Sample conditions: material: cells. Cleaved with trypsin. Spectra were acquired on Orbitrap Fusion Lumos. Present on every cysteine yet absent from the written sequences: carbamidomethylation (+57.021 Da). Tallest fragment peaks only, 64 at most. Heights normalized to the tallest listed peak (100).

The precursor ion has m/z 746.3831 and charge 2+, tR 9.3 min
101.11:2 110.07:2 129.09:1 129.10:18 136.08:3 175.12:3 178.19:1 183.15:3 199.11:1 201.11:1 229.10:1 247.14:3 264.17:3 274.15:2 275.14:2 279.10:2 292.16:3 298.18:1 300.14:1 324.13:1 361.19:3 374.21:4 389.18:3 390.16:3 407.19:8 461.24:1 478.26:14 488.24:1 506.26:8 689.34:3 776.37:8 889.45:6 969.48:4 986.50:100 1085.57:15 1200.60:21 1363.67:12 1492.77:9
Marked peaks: 175.12 y1 +R; 374.21 y3 +QA; 689.34 y5 +WE; 776.37 y6 +S; 889.45 y7 +L; 986.50 y8 +P; 1085.57 y9 +V; 1200.60 y10 +D; 1363.67 y11 +Y; 292.16 b2 +KY; 407.19 b3 +D; 506.26 b4 +V; 969.48 y8-NH3; 274.15 b2-H2O; 275.14 b2-NH3; 389.18 b3-H2O; 390.16 b3-NH3; 101.11 a1; 264.17 a2; 478.26 a4; 279.10 int(YD); 298.18 int(PLS); 136.08 immonium Y
Peptide call: KYDVPLSWEQAR (confident)
Mods: none
Molecular formula: C68H102N18O20
Calculated monoisotopic mass: 1490.7518 Da
Precursor error: -0.1 ppm
Bond coverage: 9 of 11
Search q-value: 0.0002
Observed mass: 1490.752 Da